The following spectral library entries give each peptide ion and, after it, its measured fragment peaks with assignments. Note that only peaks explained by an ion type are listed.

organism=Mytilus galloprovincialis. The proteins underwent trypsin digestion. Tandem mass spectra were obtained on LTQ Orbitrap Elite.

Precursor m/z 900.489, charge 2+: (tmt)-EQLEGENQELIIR
mz 1441.766 abund 73 "y12" / mz 1423.744 abund 36 "y12-H2O" /
mz 1313.707 abund 96 "y11" / mz 1286.609 abund 83 "b9" /
mz 1200.616 abund 56 "y10" / mz 1157.558 abund 22 "b8" /
mz 1071.577 abund 100 "y9" / mz 1029.504 abund 78 "b7" /
mz 915.464 abund 63 "b6" / mz 885.513 abund 37 "y7" /
mz 786.422 abund 22 "b5" / mz 771.473 abund 15 "y6" /
mz 729.399 abund 57 "b4" / mz 600.356 abund 25 "b3" /
mz 572.360 abund 24 "a3" / mz 514.372 abund 43 "y4" /
mz 487.272 abund 69 "b2" / mz 372.153 abund 14 "int(ENQ)" /
mz 359.212 abund 63 "b1" / mz 331.219 abund 33 "a1" /
mz 271.177 abund 32 "y2-NH3" / mz 230.170 abund 86 "intact tag" /
mz 175.119 abund 80 "y1"
Est. probability: 0.99

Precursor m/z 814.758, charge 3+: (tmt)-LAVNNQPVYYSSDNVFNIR
mz 1573.766 abund 74 "y13" / mz 1377.640 abund 100 "y11" /
mz 1214.583 abund 58 "y10" / mz 1051.516 abund 68 "y9" /
mz 964.484 abund 33 "y8" / mz 877.453 abund 18 "y7" /
mz 869.505 abund 95 "b6" / mz 841.510 abund 37 "a6" /
mz 762.423 abund 54 "y6" / mz 741.445 abund 42 "b5" /
mz 713.449 abund 15 "a5" / mz 627.402 abund 76 "b4" /
mz 549.314 abund 14 "y4" / mz 513.358 abund 87 "b3" /
mz 485.366 abund 11 "a3" / mz 414.291 abund 90 "b2" /
mz 402.247 abund 10 "y3" / mz 360.192 abund 8 "int(PVY)" /
mz 343.255 abund 23 "b1" / mz 288.203 abund 8 "y2" /
mz 230.171 abund 17 "intact tag" / mz 197.129 abund 21 "int(PV)" /
mz 175.119 abund 13 "y1" / mz 169.133 abund 29 "int(PV-CO)" /
mz 136.076 abund 51 "Y immonium" / mz 120.081 abund 8 "F immonium"
Est. probability: 0.99

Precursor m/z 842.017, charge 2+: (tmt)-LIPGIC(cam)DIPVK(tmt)
mz 1340.783 abund 5 "y10" / mz 1227.696 abund 38 "y9" /
mz 1130.639 abund 9 "y8" / mz 1111.641 abund 10 "b8" /
mz 998.553 abund 35 "b7" / mz 960.538 abund 4 "y6" /
mz 800.506 abund 9 "y5" / mz 723.496 abund 4 "b5" /
mz 685.480 abund 22 "y4" / mz 656.308 abund 6 "int(PGIC(cam)DI)" /
mz 610.411 abund 7 "b4" / mz 572.397 abund 90 "y3" /
mz 543.224 abund 35 "int(PGIC(cam)D)" / mz 456.339 abund 52 "b2" /
mz 428.343 abund 9 "a2" / mz 428.197 abund 8 "int(PGIC(cam))" /
mz 376.276 abund 35 "y1" / mz 343.254 abund 100 "b1" /
mz 315.259 abund 48 "a1" / mz 276.065 abund 4 "int(C(cam)D)" /
mz 268.166 abund 6 "int(IPG)" / mz 230.170 abund 97 "intact tag" /
mz 155.081 abund 7 "int(PG)"
Est. probability: 0.99

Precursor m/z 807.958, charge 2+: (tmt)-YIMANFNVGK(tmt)
mz 1109.596 abund 22 "y8" / mz 1083.542 abund 26 "b7" /
mz 1055.554 abund 4 "a7" / mz 978.552 abund 17 "y7" /
mz 969.505 abund 12 "b6" / mz 941.514 abund 17 "a6" /
mz 907.517 abund 14 "y6" / mz 890.496 abund 6 "y6-NH3" /
mz 822.437 abund 41 "b5" / mz 793.477 abund 17 "y5" /
mz 708.396 abund 30 "b4" / mz 646.409 abund 10 "y4" /
mz 637.358 abund 40 "b3" / mz 629.384 abund 5 "y4-NH3" /
mz 609.362 abund 5 "a3" / mz 532.366 abund 18 "y3" /
mz 506.317 abund 48 "b2" / mz 478.322 abund 11 "a2" /
mz 433.297 abund 35 "y2" / mz 393.233 abund 66 "b1" /
mz 376.276 abund 21 "y1" / mz 376.163 abund 5 "int(NFN)" /
mz 365.239 abund 27 "a1" / mz 317.128 abund 4 "int(MAN)" /
mz 230.170 abund 100 "intact tag" / mz 136.076 abund 6 "Y immonium" /
mz 120.081 abund 6 "F immonium"
Est. probability: 0.99